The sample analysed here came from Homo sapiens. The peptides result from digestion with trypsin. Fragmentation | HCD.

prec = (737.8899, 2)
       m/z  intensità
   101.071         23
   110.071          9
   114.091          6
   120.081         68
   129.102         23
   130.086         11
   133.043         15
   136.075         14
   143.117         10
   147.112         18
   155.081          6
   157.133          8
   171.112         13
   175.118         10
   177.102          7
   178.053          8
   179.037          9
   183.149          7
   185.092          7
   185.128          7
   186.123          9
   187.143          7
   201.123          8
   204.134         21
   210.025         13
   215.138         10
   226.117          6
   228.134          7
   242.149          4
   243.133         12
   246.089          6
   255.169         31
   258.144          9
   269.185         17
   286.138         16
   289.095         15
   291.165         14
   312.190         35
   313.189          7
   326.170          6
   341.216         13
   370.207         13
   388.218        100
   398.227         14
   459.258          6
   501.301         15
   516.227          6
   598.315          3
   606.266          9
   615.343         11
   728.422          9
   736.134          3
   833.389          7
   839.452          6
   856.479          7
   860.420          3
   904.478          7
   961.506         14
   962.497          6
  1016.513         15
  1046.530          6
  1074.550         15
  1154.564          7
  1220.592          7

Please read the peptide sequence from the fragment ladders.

Given a precursor m/z of 737.8899 and a charge of 2+, the neutral mass equals 1473.765 Da.

The y ions, taken from the C-terminus, build up from water plus a proton (19.018):
y1 147.112: +128.094 = K
y2 204.134: +57.022 = G
y3 291.165: +87.031 = S
y4 388.218: +97.053 = P
y5 501.301: +113.083 = L/I
y6 615.343: +114.042 = N
y7 728.422: +113.079 = L/I
y8 856.479: +128.057 = Q
y9 1016.513: +160.034 = C(+57.02)
From the last y ion up to MH+: 458.26 = a gap, left open

For the b series, read from the N-terminus and start from a proton (1.007):
b ion 255.169: +254.162 = a gap, left open
b ion 312.190: +57.021 = G
b ion 459.258: +147.068 = F

Putting the steps together: {254.162}GFC[Carbamidomethyl]QLNLPSGK. This is not a full sequence. L = Leu or Ile.

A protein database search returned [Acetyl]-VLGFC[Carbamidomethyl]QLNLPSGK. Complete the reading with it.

254.162: [Acetyl]-VL, 254.163 by calculation
Its calculated mass is 1473.765 Da, and the precursor gives 1473.765.

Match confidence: high
Explained peaks: 388.218: y4, 120.081: imm F, 312.190: b3, 255.169: b2, 129.102: y1-H2O, 101.071: imm Q, 204.134: y2, 147.112: y1, 501.301: y5, 133.043: imm C(cam), 1016.513: y9, 289.095: internal C[Carbamidomethyl]Q, 291.165: y3, 370.207: y4-H2O, 171.112: internal LG, 341.216: internal LNL, 615.343: y6, 130.086: y1-NH3, 143.117: internal LG-CO, 728.422: y7, 186.123: y2-H2O, 185.092: internal PS, 856.479: y8, 228.134: internal LN, 839.452: y8-NH3, 459.258: b4, 114.091: a1, 242.149: internal QL, 598.315: y6-NH3